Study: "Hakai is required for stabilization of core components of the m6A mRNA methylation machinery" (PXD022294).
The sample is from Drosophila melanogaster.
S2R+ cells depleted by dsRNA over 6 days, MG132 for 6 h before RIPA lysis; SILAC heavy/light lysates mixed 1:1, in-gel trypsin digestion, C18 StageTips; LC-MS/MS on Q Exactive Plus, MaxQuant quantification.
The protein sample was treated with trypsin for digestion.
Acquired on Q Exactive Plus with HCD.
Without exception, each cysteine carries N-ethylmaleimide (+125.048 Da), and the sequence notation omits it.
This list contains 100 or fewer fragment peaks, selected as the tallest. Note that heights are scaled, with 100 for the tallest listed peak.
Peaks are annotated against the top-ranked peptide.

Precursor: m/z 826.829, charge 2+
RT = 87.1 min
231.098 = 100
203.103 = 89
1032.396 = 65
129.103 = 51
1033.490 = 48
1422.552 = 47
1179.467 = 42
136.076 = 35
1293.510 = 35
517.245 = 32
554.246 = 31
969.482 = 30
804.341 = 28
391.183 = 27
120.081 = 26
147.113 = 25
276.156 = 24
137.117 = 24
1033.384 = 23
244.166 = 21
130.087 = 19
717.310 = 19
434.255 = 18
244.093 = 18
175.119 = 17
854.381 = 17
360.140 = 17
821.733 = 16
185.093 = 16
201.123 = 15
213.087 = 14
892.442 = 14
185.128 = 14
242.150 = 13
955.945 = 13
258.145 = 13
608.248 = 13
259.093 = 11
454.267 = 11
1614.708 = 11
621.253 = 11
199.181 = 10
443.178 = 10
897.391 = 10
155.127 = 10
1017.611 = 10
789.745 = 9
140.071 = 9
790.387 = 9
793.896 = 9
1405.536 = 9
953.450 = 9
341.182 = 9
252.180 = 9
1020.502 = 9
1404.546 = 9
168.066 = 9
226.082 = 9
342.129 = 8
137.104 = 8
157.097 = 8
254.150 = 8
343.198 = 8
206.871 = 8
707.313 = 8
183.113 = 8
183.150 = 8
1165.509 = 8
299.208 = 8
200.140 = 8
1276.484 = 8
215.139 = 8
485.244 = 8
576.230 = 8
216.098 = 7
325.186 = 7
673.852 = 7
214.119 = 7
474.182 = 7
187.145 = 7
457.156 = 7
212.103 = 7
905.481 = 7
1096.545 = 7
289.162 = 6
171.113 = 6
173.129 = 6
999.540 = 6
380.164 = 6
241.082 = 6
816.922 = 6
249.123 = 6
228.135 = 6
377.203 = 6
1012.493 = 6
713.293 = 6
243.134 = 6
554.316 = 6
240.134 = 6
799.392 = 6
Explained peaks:
147.113	y1 +K
276.156	y2 +E
391.183	y3 +D
554.246	y4 +Y
717.310	y5 +Y
804.341	y6 +S
1032.396	y7 +C
1179.467	y8 +F
1293.510	y9 +N
1422.552	y10 +E
231.098	b2 +TE
360.140	b3 +E
474.182	b4 +N
621.253	b5 +F
129.103	y1-H2O
130.087	y1-NH3
258.145	y2-H2O
1276.484	y9-NH3
1404.546	y10-H2O
1405.536	y10-NH3
213.087	b2-H2O
342.129	b3-H2O
457.156	b4-NH3
203.103	a2
216.098	int(EN-CO)
226.082	int(EN-H2O)
241.082	int(EE-H2O)
244.093	int(EN)
259.093	int(EE)
120.081	imm F
136.076	imm Y
Candidate peptides:
1. TEENFCSYYDEK - near certain, 99%
PTMs: only the fixed ones
Bonds covered: 10 of 11
Organism: Drosophila melanogaster